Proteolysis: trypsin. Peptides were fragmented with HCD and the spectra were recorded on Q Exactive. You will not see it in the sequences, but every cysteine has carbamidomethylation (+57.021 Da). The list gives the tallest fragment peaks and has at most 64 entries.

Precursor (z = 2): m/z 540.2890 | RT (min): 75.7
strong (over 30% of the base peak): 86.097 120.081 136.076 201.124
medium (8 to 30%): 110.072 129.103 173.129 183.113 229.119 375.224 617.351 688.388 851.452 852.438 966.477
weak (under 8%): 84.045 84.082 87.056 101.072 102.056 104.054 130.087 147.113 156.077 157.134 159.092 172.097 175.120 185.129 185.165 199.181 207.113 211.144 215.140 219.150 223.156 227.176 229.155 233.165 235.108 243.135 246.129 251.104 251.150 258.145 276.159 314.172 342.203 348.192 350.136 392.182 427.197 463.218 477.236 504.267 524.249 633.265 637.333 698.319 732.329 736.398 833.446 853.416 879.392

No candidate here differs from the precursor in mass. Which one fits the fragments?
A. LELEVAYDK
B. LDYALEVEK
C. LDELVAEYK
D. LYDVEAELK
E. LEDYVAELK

B - LDYALEVEK. Number of matched b and y ions: 3 for A, 11 for B, 4 for C, 4 for D and 3 for E.

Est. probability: 99%
Peak annotations: y1 147.113, y2 276.159, y3 375.224, y4 504.267, y5 617.351, y6 688.388, y7 851.452, y8 966.477, b2 229.119, b3 392.182, b4 463.218, y1-H2O 129.103, y1-NH3 130.087, y2-H2O 258.145, y7-H2O 833.446, a2 201.124, internal-AL-CO 157.134, internal-AL 185.129, internal-YA-CO 207.113, internal-LE-CO 215.140, internal-YA 235.108, internal-LE 243.135, internal-ALE 314.172, internal-LEV 342.203, internal-YAL 348.192, internal-DYA 350.136, internal-YALE 477.236, imm E-H2O 84.045, imm K-NH3 84.082, imm L/I 86.097, imm E 102.056, imm Y 136.076